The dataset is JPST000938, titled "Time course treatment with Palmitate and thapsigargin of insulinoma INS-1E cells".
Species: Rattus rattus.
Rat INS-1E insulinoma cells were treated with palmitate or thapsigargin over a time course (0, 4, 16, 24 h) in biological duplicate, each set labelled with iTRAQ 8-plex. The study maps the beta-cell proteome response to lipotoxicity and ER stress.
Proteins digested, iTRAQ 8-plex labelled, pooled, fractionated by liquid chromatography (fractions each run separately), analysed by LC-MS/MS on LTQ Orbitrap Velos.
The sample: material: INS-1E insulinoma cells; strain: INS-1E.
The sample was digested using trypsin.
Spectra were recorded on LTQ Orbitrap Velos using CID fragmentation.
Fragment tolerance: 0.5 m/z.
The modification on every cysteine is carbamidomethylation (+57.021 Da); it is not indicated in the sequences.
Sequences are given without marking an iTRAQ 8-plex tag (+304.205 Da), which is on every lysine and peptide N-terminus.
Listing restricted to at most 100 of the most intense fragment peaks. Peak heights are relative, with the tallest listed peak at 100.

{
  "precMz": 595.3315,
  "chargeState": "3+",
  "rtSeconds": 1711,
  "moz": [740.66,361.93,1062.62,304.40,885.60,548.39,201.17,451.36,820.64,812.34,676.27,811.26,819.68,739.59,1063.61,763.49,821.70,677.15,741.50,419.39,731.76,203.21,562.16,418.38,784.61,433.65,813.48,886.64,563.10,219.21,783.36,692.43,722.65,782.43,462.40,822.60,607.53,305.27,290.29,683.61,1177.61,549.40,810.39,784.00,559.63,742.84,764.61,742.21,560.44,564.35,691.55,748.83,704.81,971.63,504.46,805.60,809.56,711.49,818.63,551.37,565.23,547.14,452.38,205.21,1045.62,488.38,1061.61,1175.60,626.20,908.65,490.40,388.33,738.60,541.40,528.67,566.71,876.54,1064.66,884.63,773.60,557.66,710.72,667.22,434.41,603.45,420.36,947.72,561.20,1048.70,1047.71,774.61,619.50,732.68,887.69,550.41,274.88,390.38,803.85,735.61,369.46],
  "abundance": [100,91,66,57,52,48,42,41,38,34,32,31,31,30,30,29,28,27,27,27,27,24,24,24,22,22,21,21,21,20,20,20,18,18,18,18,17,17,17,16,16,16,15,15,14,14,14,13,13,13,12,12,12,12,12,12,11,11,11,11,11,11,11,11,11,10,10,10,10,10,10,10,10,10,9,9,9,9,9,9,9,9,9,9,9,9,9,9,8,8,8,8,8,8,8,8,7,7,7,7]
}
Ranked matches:
* NCLALADDRK, 0.99
Elemental formula: C61[13C]14H130N22[15N]2O23S; Calculated mass: 1782.9872 Da; Matched intensity: 27%; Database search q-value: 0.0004; Neutral mass: 1782.973 Da; Order taken from the database: none
Peak assignments: 304.40: y2²⁺ | 361.93: y3²⁺ | 419.39: b1 or y4²⁺ | 451.36: y1 | 452.38: y1 M+1 | 547.14: y7²⁺ | 551.37: a2 | 603.45: y8²⁺ | 607.53: y2 | 683.61: y9²⁺ | 692.43: b3 | 722.65: y3 | 735.61: a4 | 763.49: b4 | 764.61: b4 M+1 | 876.54: b5 | 908.65: y5 | 947.72: b6 | 1062.62: b7 | 1063.61: b7 M+1 | 1177.61: b8